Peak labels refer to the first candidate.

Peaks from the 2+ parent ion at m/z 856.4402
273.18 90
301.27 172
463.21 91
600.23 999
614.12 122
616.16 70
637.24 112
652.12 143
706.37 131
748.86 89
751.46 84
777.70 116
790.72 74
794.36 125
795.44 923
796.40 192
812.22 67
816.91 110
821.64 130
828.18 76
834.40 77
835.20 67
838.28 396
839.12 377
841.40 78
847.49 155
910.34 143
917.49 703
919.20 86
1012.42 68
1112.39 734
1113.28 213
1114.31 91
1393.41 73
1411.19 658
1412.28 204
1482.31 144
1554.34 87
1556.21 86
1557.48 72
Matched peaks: 463.21 (y2); 637.24 (y4); 795.44 (y6); 910.34 (y7); 1112.39 (y9); 614.12 (y10^2+); 706.37 (y12^2+); 301.27 (b1); 600.23 (b4); 917.49 (b7); 1393.41 (y12-H2O); 273.18 (a1); 847.49 (parent-H2O^2+); 796.40 (y6 isotope); 1113.28 (y9 isotope)
Call: (tmt)-APSDTTN(deam)GTSSSK(tmt)
Certainty: 0.99
Elemental formula: C64[13C]8H120N16[15N]2O29; Theoretical neutral mass: 1710.8678 Da; Mass error: -1.1 ppm; Bonds covered: 7 of 12; Precursor neutral mass: 1710.866 Da; Residues whose order the peaks leave open: P2-S3, G8-T9, S12-K13

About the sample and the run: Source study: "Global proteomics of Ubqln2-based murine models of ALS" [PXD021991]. The study's record names Homo sapiens and Mus musculus. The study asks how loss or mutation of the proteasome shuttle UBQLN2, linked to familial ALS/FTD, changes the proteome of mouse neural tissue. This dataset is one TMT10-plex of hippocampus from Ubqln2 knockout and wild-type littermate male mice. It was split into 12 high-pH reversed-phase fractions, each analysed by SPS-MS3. The sample: material: hippocampus; tmt channels: Ubqln2 knockout and wild type littermates mixed; method: TMT10-plex SPS-MS3, Orbitrap Fusion; fraction: 9. Proteolysis was carried out with trypsin. Fragmentation by CID. Low-resolution MS/MS; allow 0.5 m/z on fragment masses.